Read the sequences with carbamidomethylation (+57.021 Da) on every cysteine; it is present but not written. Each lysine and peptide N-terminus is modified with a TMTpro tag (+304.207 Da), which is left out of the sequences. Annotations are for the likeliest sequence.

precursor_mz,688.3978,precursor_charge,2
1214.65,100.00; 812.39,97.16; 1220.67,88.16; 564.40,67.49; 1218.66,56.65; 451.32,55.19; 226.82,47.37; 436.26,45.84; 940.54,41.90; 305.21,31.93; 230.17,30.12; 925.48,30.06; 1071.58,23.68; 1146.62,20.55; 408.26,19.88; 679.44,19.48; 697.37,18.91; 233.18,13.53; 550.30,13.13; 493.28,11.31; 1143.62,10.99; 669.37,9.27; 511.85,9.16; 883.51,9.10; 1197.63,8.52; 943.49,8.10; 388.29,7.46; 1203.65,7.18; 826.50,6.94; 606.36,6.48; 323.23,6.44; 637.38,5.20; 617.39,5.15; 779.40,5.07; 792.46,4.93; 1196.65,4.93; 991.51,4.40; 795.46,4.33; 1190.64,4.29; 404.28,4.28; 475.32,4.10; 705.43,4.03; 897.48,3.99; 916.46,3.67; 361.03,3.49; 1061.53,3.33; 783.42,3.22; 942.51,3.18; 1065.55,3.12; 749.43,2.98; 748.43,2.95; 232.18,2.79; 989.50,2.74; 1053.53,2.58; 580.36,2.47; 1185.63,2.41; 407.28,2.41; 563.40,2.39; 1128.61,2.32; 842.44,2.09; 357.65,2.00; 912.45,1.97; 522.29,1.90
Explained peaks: 812.39 is b5+, 564.40 is y2+, 451.32 is y1+, 436.26 is b1+, 940.54 is y6+, 305.21 is cleaved tag, 925.48 is b6+, 408.26 is a1+, 697.37 is b4+, 550.30 is b3+, 493.28 is b2+, 669.37 is a4+, 883.51 is y5+, 826.50 is y4+, 897.48 is a6+
Best hit: MGGFN(deam)LK 0.99
Modifications: deamidation on N5
Formula: C50[13C]14H104N10[15N]4O16S
Residues whose order the peaks leave open: none

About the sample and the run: The digesting enzyme was trypsin. Which instrument? Orbitrap Fusion Lumos.